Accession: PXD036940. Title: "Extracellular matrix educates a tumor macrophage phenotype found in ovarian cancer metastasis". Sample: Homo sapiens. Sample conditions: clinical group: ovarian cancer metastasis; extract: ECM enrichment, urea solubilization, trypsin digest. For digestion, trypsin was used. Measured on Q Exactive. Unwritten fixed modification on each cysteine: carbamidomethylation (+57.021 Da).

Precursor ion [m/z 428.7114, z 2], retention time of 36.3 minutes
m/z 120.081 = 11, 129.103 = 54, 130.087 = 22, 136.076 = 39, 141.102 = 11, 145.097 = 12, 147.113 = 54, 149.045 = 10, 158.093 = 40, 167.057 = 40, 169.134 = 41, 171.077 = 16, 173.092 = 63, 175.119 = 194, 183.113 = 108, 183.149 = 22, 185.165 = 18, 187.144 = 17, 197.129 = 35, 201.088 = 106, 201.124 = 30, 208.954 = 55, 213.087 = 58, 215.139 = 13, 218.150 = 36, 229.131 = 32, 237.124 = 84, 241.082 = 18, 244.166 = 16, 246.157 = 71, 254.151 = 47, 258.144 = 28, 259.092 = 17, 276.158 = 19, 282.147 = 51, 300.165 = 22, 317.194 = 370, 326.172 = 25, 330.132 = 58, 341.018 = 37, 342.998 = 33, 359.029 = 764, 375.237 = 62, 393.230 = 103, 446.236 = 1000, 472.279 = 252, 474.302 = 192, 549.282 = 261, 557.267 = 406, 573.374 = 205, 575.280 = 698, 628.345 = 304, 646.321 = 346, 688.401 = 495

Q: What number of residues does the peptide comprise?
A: It has 8 residues.

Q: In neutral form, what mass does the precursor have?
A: A neutral mass of 855.408 Da follows from (m/z − 1.00728) × 2.

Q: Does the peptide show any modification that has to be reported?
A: Modified: yes (cyclisation to pyroglutamate on the N-terminus).

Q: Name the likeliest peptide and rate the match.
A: (pyro)-QVAEEAAR
Conf.: very high, 99%

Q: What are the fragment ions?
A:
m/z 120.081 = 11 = unassigned, 129.103 = 54 = unassigned, 130.087 = 22 = unassigned, 136.076 = 39 = unassigned, 141.102 = 11 = unassigned, 145.097 = 12 = unassigned, 147.113 = 54 = unassigned, 149.045 = 10 = unassigned, 158.093 = 40 = y1-NH3, 167.057 = 40 = unassigned, 169.134 = 41 = unassigned, 171.077 = 16 = unassigned, 173.092 = 63 = AE-CO internal, 175.119 = 194 = y1, 183.113 = 108 = a2, 183.149 = 22 = unassigned, 185.165 = 18 = unassigned, 187.144 = 17 = unassigned, 197.129 = 35 = unassigned, 201.088 = 106 = AE internal, 201.124 = 30 = unassigned, 208.954 = 55 = unassigned, 213.087 = 58 = unassigned, 215.139 = 13 = unassigned, 218.150 = 36 = unassigned, 229.131 = 32 = y2-NH3, 237.124 = 84 = unassigned, 241.082 = 18 = EE-H2O internal, 244.166 = 16 = unassigned, 246.157 = 71 = y2, 254.151 = 47 = a3, 258.144 = 28 = unassigned, 259.092 = 17 = EE internal, 276.158 = 19 = unassigned, 282.147 = 51 = b3, 300.165 = 22 = y3-NH3, 317.194 = 370 = y3, 326.172 = 25 = unassigned, 330.132 = 58 = AEE internal, 341.018 = 37 = unassigned, 342.998 = 33 = unassigned, 359.029 = 764 = unassigned, 375.237 = 62 = unassigned, 393.230 = 103 = unassigned, 446.236 = 1000 = y4, 472.279 = 252 = unassigned, 474.302 = 192 = unassigned, 549.282 = 261 = unassigned, 557.267 = 406 = y5-H2O, 573.374 = 205 = unassigned, 575.280 = 698 = y5, 628.345 = 304 = unassigned, 646.321 = 346 = y6, 688.401 = 495 = unassigned

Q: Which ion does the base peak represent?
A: For m/z 446.236, the assignment is y4: the last 4 residues (EAAR), charge 1+.